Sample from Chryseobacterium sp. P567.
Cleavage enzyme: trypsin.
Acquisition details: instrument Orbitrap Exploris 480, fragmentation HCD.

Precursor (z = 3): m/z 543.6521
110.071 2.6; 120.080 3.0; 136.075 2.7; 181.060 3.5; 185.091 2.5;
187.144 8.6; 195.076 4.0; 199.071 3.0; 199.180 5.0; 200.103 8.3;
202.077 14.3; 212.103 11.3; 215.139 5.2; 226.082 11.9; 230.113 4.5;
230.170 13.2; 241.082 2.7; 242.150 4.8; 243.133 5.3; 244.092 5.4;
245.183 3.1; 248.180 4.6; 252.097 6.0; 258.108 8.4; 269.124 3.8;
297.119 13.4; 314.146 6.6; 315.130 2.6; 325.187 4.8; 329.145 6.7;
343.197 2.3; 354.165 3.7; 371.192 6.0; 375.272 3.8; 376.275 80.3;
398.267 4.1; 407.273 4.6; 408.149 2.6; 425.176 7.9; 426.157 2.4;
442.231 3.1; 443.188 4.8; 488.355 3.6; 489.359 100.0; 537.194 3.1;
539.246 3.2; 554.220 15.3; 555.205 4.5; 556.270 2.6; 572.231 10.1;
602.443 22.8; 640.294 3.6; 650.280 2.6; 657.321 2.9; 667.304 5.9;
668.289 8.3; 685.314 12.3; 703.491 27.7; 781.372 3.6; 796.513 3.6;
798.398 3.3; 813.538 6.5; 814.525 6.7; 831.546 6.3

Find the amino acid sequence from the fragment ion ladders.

The precursor m/z of 543.6521 at charge 3+ translates to a neutral mass of 1627.934 Da.

Starting from water plus a proton (19.018), the y series reads from the C-terminus:
y1 376.275: +357.257 = K(+229.16)
y2 489.359: +113.084 = L/I
y3 602.443: +113.084 = L/I
y4 703.491: +101.048 = T
y5 831.546: +128.055 = Q
From the last y ion to the whole peptide (MH+): 797.40 = residues left unassigned

b ladder (N-terminus first), start = proton (1.007):
b2 244.092: +243.085 = a gap that could be D + Q, or E + N, or G + W
b3 315.130: +71.038 = A
b4 443.188: +128.058 = Q
b5 572.231: +129.043 = E
b6 685.314: +113.083 = L/I
b7 798.398: +113.084 = L/I

Putting the steps together: (243.085 Da)AQELLQTLLK(+229.16). This is not a full sequence. L = Leu or Ile.

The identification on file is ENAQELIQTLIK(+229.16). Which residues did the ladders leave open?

243.085 Da is EN, whose residues add up to 243.086.
Calculated mass 1627.935 Da; observed 1627.934 Da.

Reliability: almost certain
Annotated peaks: 187.144: int(TL-CO) | 200.103: int(AQ) | 212.103: int(QT-H2O) | 215.139: int(TL) | 226.082: b2-H2O | 230.113: int(QT) | 230.170: cleaved tag | 242.150: int(IQ) | 243.133: int(EL) | 244.092: b2 | 245.183: y2++ | 258.108: int(QE) | 297.119: b3-H2O | 314.146: int(NAQ) | 315.130: b3 | 325.187: int(IQT-H2O) | 329.145: int(AQE) | 343.197: int(IQT) | 371.192: int(QEL) | 376.275: y1 | 407.273: y5-H2O++ | 425.176: b4-H2O | 426.157: b4-NH3 | 442.231: int(AQEL) | 443.188: b4 | 489.359: y2 | 554.220: b5-H2O | 555.205: b5-NH3 | 572.231: b5 | 602.443: y3 | 657.321: a6 | 667.304: b6-H2O | 668.289: b6-NH3 | 685.314: b6 | 703.491: y4 | 781.372: b7-NH3 | 798.398: b7 | 813.538: y5-H2O | 814.525: y5-NH3 | 831.546: y5